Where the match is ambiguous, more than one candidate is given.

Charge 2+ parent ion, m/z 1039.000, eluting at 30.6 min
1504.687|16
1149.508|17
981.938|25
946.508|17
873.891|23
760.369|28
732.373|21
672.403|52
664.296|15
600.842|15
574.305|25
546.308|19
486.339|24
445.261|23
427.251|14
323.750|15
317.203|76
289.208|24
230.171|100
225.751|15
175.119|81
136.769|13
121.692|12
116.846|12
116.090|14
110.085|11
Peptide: [TMT6plex]-SQEGENEEGSEGELVVR
Match confidence: good
Modifications: a TMT 6/10/11-plex tag on the N-terminus
Elemental formula: C81[13C]4H138N23[15N]O36
Matched intensity: 69%
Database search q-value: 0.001
Protein match: Phosphatidylinositol 3,4,5-trisphosphate 5-phosphatase 1 (Inpp5d, Q9ES52)
Residues: 766-782
Species: Mus musculus
Measured neutral mass: 2075.985 Da
Stretches of unproven order: G4-E5, N6-E11, G12-E13, L14-V16
Interpreted peaks:
1504.687|16 = ?
1149.508|17 = ?
981.938|25 = ?
946.508|17 = ?
873.891|23 = ?
760.369|28 = b(5)
732.373|21 = a(5)
672.403|52 = y(6)
664.296|15 = ?
600.842|15 = ?
574.305|25 = b(3)
546.308|19 = a(3)
486.339|24 = y(4)
445.261|23 = b(2)
427.251|14 = b(2)-H2O
323.750|15 = ?
317.203|76 = b(1)
289.208|24 = a(1)
230.171|100 = cleaved tag
225.751|15 = ?
175.119|81 = y(1)
136.769|13 = ?
121.692|12 = ?
116.846|12 = ?
116.090|14 = ?
110.085|11 = ?

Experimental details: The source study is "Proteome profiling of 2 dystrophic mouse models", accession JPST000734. Taxonomy: Mus musculus. Conditions of this sample: strain: C57BL/6 background; material: tibialis anterior muscle; health: mixed: healthy and Duchenne muscular dystrophy models; time: 80 weeks of age; multiplexed genotypes: wild type, mdx, mdx52 (3 mice each); fraction: IEF fraction 10. The proteins had been digested by trypsin. Mass spectrometer Q Exactive, fragmentation HCD.